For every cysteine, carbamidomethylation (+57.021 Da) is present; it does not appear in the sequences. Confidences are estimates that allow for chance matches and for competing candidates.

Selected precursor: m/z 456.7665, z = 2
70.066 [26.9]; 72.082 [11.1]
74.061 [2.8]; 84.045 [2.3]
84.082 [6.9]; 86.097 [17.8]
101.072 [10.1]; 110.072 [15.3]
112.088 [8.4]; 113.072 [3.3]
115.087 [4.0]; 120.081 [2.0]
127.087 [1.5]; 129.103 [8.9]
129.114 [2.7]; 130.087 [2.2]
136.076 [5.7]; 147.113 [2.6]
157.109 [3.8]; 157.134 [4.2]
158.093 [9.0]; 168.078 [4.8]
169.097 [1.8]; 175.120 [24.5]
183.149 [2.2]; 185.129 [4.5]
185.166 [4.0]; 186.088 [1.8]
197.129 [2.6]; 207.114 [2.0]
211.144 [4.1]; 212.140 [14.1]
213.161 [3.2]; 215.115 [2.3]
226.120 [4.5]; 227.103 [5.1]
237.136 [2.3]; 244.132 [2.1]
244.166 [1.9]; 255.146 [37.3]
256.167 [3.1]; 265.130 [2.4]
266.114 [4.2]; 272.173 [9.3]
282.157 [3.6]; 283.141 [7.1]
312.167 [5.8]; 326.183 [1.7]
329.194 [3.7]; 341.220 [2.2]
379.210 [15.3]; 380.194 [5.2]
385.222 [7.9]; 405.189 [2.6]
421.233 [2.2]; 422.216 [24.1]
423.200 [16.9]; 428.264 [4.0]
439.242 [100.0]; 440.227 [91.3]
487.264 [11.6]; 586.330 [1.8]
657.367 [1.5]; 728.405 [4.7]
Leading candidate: LAAAVPAGSR - very strong
Theoretical neutral mass: 911.5189 Da
Cleavages seen: 5 of 9
Fragment assignments: y1+ = 175.120, y5+ = 487.264, y5++ = 244.132, y6+ = 586.330, y7+ = 657.367, y7++ = 329.194, y8+ = 728.405, b2+ = 185.129, b3+ = 256.167, y1-H2O+ = 157.109, y1-NH3+ = 158.093, a2+ = 157.134, internal PAG = 226.120, P immonium = 70.066, V immonium = 72.082, L/I immonium = 86.097, R-NH3 immonium = 112.088, R immonium = 129.114

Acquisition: The sample was taken from Streptomyces rimosus subsp. rimosus. Multi-omics comparison of wild-type Streptomyces rimosus with a classical-mutagenesis oxytetracycline hyperproducer, and a derivative in which the oxytetracycline cluster was deleted, grown in mannitol minimal medium. Label-free proteomes were taken during the oxytetracycline production phase (24 h) in biological triplicates. The runs here are MaxQuant peak-list partitions that each contain spectra from all samples. Recorded for this sample: material: cells. For digestion, trypsin was used. Spectra from Q Exactive HF. Charge deconvolution was applied to those fragments whose charge was readable.